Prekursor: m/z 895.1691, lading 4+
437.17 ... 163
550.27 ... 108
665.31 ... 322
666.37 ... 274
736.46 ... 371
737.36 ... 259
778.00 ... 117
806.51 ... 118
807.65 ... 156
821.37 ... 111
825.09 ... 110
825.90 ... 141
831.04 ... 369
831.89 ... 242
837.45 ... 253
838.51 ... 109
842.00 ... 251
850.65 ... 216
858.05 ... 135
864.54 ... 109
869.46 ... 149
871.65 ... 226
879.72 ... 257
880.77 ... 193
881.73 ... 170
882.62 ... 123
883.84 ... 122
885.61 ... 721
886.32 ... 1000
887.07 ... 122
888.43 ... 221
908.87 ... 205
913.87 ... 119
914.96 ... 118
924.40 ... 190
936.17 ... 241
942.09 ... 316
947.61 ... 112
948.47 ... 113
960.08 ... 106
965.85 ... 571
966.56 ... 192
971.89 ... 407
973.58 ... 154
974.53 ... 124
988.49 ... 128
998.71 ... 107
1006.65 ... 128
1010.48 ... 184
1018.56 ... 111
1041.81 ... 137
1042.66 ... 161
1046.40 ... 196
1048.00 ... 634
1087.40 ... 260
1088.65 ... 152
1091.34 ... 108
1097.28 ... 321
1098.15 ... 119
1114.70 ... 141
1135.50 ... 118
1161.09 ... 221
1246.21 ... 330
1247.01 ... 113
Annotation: 437.17 (y(3)), 550.27 (y(4)), 665.31 (y(5)), 736.46 (y(6)), 831.04 (b(21)^3+), 837.45 (y(7)), 838.51 (y(7) isotope), 869.46 (b(7)-NH3), 885.61 (b(22)^3+), 886.32 (b(7)), 924.40 (y(8)), 971.89 (b(25)^3+), 1048.00 (b(27)^3+), 1087.40 (y(9)), 1114.70 (b(9)), 1161.09 (b(19)^2+), 1246.21 (b(21)^2+)
Shortlist:
  YMHKVINDLPSC[+71.0371]PC[+71.0371]SYPTEVAYSTADIFDR 0.90
Organism: Mus musculus

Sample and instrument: The sample derives from Mus musculus. Sample details: material: purified recombinant protein (ISM1-His); genotype: recombinant His-tagged Ism1; method: LC-MS, 6220 time-of-flight. The proteins underwent trypsin digestion. Peptides were fragmented with CID. The fragment scans are low resolution (about ±0.5 m/z).